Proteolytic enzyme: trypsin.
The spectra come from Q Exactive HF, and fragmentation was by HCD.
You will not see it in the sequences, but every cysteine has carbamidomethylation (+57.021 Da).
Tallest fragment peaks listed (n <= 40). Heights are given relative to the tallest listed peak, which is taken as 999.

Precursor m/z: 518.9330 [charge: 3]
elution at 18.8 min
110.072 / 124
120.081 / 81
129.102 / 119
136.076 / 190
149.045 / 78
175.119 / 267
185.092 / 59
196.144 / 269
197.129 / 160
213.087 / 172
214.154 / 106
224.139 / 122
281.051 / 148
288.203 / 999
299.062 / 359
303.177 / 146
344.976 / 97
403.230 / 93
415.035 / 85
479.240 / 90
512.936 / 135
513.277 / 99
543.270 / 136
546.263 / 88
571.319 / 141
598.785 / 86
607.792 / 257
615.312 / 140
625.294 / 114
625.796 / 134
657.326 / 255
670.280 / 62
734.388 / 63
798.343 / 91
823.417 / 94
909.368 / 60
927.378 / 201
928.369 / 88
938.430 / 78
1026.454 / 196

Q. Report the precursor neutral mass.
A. Evaluating 3 × (m/z − 1.00728) gives 1553.777 Da.

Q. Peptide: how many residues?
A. Length: 13 residues.

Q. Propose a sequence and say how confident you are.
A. {"QLVEQGREPDDLR": "99%"}

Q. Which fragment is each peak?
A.
y2: 288.20
y1: 175.12
y10^2: 607.79
y11^2: 657.33
internal PD: 213.09
y5: 615.31
y9^2: 543.27
precursor-H2O^3: 512.94
b11-H2O^2+i: 625.80
b2-H2O: 224.14
b11-H2O^2: 625.29
a2: 214.15
y3: 403.23
y8^2: 479.24
y10-H2O^2: 598.79
internal PD-CO: 185.09